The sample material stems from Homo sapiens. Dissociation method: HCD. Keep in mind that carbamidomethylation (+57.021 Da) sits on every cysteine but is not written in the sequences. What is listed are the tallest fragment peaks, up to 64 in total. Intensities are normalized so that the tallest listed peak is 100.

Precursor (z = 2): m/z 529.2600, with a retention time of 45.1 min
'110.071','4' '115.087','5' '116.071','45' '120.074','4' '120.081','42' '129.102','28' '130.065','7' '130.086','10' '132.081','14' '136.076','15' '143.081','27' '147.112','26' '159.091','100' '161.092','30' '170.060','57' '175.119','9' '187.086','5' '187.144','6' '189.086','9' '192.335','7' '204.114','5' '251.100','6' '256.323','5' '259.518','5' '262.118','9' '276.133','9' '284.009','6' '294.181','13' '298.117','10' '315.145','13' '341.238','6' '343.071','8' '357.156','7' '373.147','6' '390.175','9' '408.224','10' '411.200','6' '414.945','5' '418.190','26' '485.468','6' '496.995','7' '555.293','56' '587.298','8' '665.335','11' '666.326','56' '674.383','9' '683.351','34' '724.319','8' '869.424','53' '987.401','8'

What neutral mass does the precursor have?
The value is 1056.505 Da, the product of (m/z − 1.00728) and 2.

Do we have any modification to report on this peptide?
None to report.

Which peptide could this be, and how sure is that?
{"STWQFNFK": "99%"}

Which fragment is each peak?
120.081 -> Imm-F, 129.102 -> y1-H2O, 130.086 -> y1-NH3, 147.112 -> y1, 159.091 -> Imm-W, 161.092 -> a2, 189.086 -> b2, 262.118 -> int FN, 276.133 -> int QF, 294.181 -> y2, 315.145 -> int WQ, 357.156 -> b3-H2O, 390.175 -> int QFN, 408.224 -> y3, 555.293 -> y4, 666.326 -> y5-NH3, 683.351 -> y5, 869.424 -> y6